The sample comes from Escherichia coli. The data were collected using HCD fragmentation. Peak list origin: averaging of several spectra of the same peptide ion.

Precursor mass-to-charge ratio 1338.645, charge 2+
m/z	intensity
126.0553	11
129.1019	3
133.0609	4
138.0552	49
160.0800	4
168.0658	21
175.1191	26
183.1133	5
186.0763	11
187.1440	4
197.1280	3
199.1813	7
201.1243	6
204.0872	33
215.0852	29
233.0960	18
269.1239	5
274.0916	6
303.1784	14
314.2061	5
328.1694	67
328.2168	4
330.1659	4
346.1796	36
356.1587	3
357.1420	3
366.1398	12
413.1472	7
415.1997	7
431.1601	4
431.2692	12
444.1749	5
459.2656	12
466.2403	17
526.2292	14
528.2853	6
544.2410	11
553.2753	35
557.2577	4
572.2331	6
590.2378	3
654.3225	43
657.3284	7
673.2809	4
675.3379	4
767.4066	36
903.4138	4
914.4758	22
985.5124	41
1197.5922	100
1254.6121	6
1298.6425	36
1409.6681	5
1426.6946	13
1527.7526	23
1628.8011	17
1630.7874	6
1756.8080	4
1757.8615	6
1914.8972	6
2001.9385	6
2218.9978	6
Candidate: MTIISESGTQTTQTPDAFLTSYQR
Est. probability: 0.99
Modified residues: none
Chemical formula: C114H182N30O42S
Monoisotopic mass: 2675.2749 Da
Share of listed intensity explained: 69%
Residues the ladder does not order: M1-T2, S5-E6, S7-Q10, P15-D16
Ions assigned: 175.1191 is y1; 303.1784 is y2; 466.2403 is y3; 553.2753 is y4; 654.3225 is y5; 767.4066 is y6; 914.4758 is y7; 985.5124 is y8; 1197.5922 is y10; 1298.6425 is y11; 1426.6946 is y12; 1527.7526 is y13; 1628.8011 is y14; 2001.9385 is y18; 233.0960 is b2; 346.1796 is b3; 459.2656 is b4; 675.3379 is b6; 1409.6681 is y12-NH3; 215.0852 is b2-H2O; 328.1694 is b3-H2O; 528.2853 is b5-H2O; 657.3284 is b6-H2O; 431.2692 is a4; 183.1133 is IS-H2O internal; 201.1243 is IS internal; 314.2061 is IIS internal; 330.1659 is ISE internal